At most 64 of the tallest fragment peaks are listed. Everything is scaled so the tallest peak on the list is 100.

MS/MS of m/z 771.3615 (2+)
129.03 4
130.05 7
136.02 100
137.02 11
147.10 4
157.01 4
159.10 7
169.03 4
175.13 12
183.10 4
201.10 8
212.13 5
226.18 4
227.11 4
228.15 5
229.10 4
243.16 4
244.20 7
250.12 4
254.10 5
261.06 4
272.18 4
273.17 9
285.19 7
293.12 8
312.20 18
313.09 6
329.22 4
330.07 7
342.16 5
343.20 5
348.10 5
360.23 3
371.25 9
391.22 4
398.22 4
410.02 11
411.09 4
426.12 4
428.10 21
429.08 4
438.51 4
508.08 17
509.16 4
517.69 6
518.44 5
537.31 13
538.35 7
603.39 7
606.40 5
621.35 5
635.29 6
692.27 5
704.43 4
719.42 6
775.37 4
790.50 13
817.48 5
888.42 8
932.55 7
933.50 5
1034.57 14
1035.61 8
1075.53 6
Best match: unassigned
Measured neutral mass: 1540.708 Da

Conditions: Material from Mus musculus was analysed. Instrument = Orbitrap Fusion Lumos. Fragment m/z values are accurate only to about 0.5.